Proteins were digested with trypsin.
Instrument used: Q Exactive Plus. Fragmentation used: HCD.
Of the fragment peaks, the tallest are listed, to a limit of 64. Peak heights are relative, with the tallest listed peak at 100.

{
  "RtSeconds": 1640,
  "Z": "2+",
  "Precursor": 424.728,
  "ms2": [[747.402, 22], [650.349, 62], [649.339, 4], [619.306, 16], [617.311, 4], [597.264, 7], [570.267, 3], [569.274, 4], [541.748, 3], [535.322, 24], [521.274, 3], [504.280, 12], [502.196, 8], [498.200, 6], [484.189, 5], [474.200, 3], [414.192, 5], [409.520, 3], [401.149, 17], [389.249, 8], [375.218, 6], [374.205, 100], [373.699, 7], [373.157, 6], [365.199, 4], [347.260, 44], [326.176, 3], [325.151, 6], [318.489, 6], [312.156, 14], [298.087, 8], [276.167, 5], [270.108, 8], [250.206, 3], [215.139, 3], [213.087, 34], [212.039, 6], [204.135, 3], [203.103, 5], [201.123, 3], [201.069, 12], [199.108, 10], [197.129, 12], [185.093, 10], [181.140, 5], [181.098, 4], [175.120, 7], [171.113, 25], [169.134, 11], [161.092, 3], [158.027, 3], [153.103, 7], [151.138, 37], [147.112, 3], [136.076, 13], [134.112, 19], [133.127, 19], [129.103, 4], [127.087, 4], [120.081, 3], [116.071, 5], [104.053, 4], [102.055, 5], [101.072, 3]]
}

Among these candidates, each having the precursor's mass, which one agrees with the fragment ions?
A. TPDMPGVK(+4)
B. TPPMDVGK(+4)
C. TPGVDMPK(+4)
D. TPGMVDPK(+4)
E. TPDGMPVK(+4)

E.

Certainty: 99%
Interpreted peaks: 104.053: M immonium, 133.127: y(1)-H2O, 134.112: y(1)-NH3, 151.138: y(1), 169.134: int PV-CO, 171.113: a(2), 181.098: b(2)-H2O, 185.093: int PD-CO, 197.129: int PV, 199.108: b(2), 213.087: int PD, 250.206: y(2), 270.108: int PDG, 347.260: y(3), 365.199: y(7)-H2O^2, 374.205: y(7)^2, 401.149: int PDGM, 474.200: a(5), 484.189: b(5)-H2O, 498.200: int PDGMP, 502.196: b(5), 535.322: y(5), 650.349: y(6), 747.402: y(7)